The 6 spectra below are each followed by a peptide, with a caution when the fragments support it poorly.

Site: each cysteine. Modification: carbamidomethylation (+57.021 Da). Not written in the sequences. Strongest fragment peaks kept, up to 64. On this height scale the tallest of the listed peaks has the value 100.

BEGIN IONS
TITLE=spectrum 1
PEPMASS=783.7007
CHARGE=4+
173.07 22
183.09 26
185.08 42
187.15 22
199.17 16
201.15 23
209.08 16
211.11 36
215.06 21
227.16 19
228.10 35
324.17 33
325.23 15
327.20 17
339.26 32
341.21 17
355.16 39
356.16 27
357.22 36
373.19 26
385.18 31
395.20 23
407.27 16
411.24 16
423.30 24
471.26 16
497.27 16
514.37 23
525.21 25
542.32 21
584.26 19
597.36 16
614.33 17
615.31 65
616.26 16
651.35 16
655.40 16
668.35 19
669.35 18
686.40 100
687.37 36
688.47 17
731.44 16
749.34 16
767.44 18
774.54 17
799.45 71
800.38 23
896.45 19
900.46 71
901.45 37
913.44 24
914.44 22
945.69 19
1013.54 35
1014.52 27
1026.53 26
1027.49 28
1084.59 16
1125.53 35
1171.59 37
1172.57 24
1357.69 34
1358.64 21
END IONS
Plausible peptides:
1) GGISNILEELVVQPLLVSVSALTLATETVR[Label:13C(6)15N(4)], probability 0.99
Mass error: +0.3 ppm; Share of listed intensity explained: 59%; Measured neutral mass: 3130.774 Da; Residues whose order the peaks leave open: G1-I3, S4-I6, V12-V17, S18-V19, T28-V29
Explained peaks: y1 = 185.08; b3 = 228.10; y3 = 385.18; b5-H2O = 411.24; y4-NH3 = 497.27; y4 = 514.37; b6-NH3 = 525.21; b6 = 542.32; y5-H2O = 597.36; y5 = 615.31; y5 isotope = 616.26; b7 = 655.40; y6-H2O = 668.35; y6 = 686.40; y6 isotope = 687.37; b8-NH3 = 767.44; y7 = 799.45; y7 isotope = 800.38; b9-NH3 = 896.45; y8 = 900.46; y8 isotope = 901.45; b9 = 913.44; y18-H2O^2 = 945.69; y9 = 1013.54; y9 isotope = 1014.52; b10 = 1026.53; y10 = 1084.59; b11 = 1125.53; y11 = 1171.59; y11 isotope = 1172.57; y13 = 1357.69; y13 isotope = 1358.64

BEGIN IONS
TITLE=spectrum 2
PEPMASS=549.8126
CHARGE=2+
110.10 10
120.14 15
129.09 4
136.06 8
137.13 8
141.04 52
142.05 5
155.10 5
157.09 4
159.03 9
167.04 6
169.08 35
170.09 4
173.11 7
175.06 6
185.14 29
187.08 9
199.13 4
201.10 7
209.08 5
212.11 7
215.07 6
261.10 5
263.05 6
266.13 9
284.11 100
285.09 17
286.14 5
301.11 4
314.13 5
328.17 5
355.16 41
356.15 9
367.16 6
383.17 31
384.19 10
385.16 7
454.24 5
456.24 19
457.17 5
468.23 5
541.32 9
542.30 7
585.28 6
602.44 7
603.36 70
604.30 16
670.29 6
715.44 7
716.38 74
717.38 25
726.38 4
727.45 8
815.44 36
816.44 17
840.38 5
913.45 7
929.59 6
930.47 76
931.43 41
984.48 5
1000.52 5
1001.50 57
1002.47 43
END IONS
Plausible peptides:
1) PADVIFATVR[Label:13C(6)15N(4)], probability 0.99
Mass error: -0.2 ppm; Share of listed intensity explained: 78%; Measured neutral mass: 1097.611 Da; Residues whose order the peaks leave open: A7-V9
Explained peaks: immonium F = 120.14; a2 = 141.04; y1-H2O = 167.04; b2 = 169.08; y1 = 185.14; b3-H2O or y2-H2O = 266.13; b3 or y2 = 284.11; a4 = 355.16; y3-H2O = 367.16; b4 = 383.17; b4 isotope = 384.19; y4 = 456.24; y4 isotope = 457.17; a5 = 468.23; y5-H2O = 585.28; y5 = 603.36; y5 isotope = 604.30; y6 = 716.38; y6 isotope = 717.38; y7 = 815.44; y7 isotope = 816.44; y8-NH3 = 913.45; y8 = 930.47; y8 isotope = 931.43; y9-NH3 = 984.48; y9 = 1001.50; y9 isotope = 1002.47

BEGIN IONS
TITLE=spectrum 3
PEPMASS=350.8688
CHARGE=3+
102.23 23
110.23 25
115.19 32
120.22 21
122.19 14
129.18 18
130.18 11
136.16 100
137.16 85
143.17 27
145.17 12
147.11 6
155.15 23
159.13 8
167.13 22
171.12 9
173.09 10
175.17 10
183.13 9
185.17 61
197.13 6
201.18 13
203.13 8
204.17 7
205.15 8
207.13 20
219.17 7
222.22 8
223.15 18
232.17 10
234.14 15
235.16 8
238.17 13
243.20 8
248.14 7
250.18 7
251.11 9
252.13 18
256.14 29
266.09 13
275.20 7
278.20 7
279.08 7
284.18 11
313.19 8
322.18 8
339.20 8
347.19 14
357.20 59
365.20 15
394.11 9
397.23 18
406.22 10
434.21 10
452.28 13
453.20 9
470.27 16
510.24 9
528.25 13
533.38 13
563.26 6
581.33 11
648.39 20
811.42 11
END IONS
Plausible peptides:
1) K[Label:13C(6)15N(2)]LDSELTAR[Label:13C(6)15N(4)], probability 0.99
Mass error: +0.9 ppm; Share of listed intensity explained: 28%; Measured neutral mass: 1049.585 Da; Residues whose order the peaks leave open: K1-L2
Explained peaks: y1-H2O = 167.13; b3^2 = 183.13; y1 = 185.17; a2 = 222.22; b2-H2O = 232.17; y2-H2O = 238.17; b2 = 250.18; y2 = 256.14; b3-H2O = 347.19; y3 = 357.20; b3 = 365.20; b4-H2O or b8^2 = 434.21; b4 = 452.28; y4 = 470.27; b5-H2O = 563.26; b5 or y5-H2O = 581.33

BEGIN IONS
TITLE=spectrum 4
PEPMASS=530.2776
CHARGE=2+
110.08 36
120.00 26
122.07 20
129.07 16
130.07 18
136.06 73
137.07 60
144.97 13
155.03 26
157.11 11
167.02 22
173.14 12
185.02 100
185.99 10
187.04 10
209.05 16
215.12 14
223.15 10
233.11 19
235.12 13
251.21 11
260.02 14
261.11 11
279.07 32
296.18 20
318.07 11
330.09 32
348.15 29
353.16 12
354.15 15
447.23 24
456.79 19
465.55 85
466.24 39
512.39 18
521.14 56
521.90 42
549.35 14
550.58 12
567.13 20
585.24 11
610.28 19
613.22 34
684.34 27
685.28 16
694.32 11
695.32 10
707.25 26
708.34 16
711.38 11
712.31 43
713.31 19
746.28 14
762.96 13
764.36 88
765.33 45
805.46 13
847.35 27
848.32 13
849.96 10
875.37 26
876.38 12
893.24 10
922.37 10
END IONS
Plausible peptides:
1) ER[Label:13C(6)15N(4)]GPYVYR[Label:13C(6)15N(4)], probability 0.99
Mass error: -0.5 ppm; Share of listed intensity explained: 52%; Measured neutral mass: 1058.541 Da; Residues whose order the peaks leave open: none
Explained peaks: immonium Y = 136.06; y1-H2O = 167.02; y1 = 185.02; b2-NH3 = 279.07; b2 = 296.18; y2-H2O = 330.09; y2 = 348.15; b3 = 353.16; y5^2 = 354.15; y3 = 447.23; y7^2 = 466.24; p-H2O^2 = 521.14; y4 = 610.28; b5 = 613.22; a6 = 684.34; b6-H2O = 694.32; y5 = 707.25; y5 isotope = 708.34; b6 = 712.31; b6 isotope = 713.31; y6 = 764.36; y6 isotope = 765.33; b7 = 875.37; b7 isotope = 876.38

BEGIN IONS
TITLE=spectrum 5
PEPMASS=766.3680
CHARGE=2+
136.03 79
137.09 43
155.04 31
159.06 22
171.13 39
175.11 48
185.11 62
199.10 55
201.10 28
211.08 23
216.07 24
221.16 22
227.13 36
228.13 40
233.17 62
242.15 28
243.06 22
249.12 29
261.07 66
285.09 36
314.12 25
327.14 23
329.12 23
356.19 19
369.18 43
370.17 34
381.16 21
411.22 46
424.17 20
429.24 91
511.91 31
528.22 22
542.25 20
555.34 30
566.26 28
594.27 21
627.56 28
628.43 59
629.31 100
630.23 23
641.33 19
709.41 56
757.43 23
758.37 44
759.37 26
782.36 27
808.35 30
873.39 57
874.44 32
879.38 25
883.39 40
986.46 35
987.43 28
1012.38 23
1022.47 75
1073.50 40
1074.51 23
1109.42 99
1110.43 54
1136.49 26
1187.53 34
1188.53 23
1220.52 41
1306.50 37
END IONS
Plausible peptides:
1) ESQNSLDESLPFR[Label:13C(6)15N(4)], probability 0.99
Mass error: +1.6 ppm; Share of listed intensity explained: 36%; Measured neutral mass: 1530.721 Da; Residues whose order the peaks leave open: E1-Q3, P11-F12
Explained peaks: y1 = 185.11; b2-H2O = 199.10; y2-H2O = 314.12; b3-H2O = 327.14; y3-H2O = 411.22; y3 = 429.24; b5-H2O or y9-H2O^2 = 528.22; y4 = 542.25; y10^2 = 594.27; y5 = 629.31; y5 isotope = 630.23; b6-H2O = 641.33; p-H2O^2 = 757.43; y6 = 758.37; y6 isotope = 759.37; y7 = 873.39; y7 isotope = 874.44; y8 = 986.46; y8 isotope = 987.43; y9 = 1073.50; y9 isotope = 1074.51; y10 = 1187.53; y10 isotope = 1188.53

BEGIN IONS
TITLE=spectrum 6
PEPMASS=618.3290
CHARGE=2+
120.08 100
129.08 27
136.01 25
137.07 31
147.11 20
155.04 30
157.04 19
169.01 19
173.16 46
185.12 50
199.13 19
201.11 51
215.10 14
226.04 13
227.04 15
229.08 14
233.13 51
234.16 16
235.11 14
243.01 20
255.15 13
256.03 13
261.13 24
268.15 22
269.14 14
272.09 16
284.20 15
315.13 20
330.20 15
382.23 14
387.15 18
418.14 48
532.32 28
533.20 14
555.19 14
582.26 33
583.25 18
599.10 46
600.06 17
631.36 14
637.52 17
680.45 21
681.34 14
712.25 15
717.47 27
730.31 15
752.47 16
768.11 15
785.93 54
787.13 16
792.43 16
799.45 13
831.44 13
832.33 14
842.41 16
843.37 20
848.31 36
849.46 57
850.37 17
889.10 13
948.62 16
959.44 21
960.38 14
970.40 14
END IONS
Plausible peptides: not identified
Measured neutral mass: 1234.643 Da

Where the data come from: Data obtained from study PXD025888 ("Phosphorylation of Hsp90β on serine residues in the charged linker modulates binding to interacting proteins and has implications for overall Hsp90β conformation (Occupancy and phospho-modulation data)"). The specimen is from Homo sapiens. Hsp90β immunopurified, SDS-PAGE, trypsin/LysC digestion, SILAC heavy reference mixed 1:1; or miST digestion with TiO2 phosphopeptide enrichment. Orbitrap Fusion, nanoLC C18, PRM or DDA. The instrument was Orbitrap Fusion. Fragment masses are of low resolution, good to about 0.5 m/z.